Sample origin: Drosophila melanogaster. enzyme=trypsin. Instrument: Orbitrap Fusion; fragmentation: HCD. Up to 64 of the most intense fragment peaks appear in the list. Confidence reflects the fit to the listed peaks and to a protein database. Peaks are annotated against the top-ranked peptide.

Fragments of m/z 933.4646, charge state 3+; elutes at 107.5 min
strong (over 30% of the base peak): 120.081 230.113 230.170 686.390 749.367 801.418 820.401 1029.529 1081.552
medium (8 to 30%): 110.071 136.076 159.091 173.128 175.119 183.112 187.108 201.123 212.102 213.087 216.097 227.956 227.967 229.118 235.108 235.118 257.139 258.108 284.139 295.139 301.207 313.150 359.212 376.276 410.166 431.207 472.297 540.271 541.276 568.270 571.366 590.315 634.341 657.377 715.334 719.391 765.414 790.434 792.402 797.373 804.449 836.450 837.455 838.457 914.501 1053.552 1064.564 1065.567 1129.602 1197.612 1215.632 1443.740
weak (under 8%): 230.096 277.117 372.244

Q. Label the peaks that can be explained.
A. immonium H 110.071, immonium F 120.081, immonium W 159.091, int(SI-CO) 173.128, int(SI-H2O) 183.112, int(VS) 187.108, int(SI) 201.123, y2-H2O+ 212.102, y2-NH3+ 213.087, int(NT) 216.097, int(DL) 229.118, y2+ 230.113, tag ion 230.170, int(HP) 235.118, int(PW) 284.139, int(PNT-H2O) 295.139, int(PNT) 313.150, b1+ 359.212, int(FPW) 431.207, b2+ 472.297, int(PWFH) 568.270, b3+ 571.366, b4+ 686.390, y6+ 797.373, b5+ 801.418, b6+ 914.501, b7+ 1029.529, b9-H2O+ 1197.612, b9+ 1215.632, b11+ 1443.740

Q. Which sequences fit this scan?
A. [+229.1629]-ELVDDLDVSIDPNTVFPWFHPN
Confidence in the match: 0.99
Also possible: none found

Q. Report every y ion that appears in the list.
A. y2 and y6.

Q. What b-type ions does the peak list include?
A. b1, b2, b3, b4, b5, b6, b7, b9 and b11.